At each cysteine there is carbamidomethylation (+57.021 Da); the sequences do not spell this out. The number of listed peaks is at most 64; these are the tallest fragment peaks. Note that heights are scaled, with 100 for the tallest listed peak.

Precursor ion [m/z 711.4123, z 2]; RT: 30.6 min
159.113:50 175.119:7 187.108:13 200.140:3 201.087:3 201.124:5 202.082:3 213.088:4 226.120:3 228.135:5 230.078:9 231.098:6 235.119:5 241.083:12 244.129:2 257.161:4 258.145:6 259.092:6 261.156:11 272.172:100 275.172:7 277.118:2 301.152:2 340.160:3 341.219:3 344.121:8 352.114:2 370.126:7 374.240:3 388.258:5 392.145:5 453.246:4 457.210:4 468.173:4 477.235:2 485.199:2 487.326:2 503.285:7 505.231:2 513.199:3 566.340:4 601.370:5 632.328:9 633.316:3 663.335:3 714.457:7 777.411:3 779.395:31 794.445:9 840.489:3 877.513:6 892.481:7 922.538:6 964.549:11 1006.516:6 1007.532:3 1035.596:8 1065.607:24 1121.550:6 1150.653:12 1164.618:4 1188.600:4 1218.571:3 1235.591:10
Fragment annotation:
175.119 → y1
272.172 → y2
840.489 → y7
1065.607 → y9
922.538 → b8
1150.653 → b10
201.124 → a2
340.160 → internal PQN
341.219 → internal NLL
453.246 → internal PQNL
Likeliest peptide: DLKPQNLLIDPR - probable
Modifications: none; Chemical formula: C63H108N18O19; Cleavages seen: 5 of 11; Order not shown by the fragments: D1-K3, P4-Q5, N6-L8, I9-D10
Likely co-fragmented peptide: SVNDNIFEDIQK, 2+, precursor 711.35. Ions: b2 187.108, y2 275.172, b3 301.152, y3 388.258, y4 503.285, y5 632.328, y6 779.395, y7 892.481, y8 1006.516, y9 1121.550, y10 1235.591

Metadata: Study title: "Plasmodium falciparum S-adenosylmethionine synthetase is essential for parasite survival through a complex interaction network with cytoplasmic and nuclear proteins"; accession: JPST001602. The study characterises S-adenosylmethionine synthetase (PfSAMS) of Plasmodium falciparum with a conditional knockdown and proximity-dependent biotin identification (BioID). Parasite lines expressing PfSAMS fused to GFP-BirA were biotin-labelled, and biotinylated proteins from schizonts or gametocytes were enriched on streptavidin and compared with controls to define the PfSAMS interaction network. Recorded for this sample: organism: Plasmodium falciparum; strain: NF54; extract: streptavidin pull-down of biotinylated proteins; method: nanoLC-MS/MS Orbitrap Exploris 480 DDA positive mode. The digesting enzyme was trypsin. Peptides were fragmented with HCD.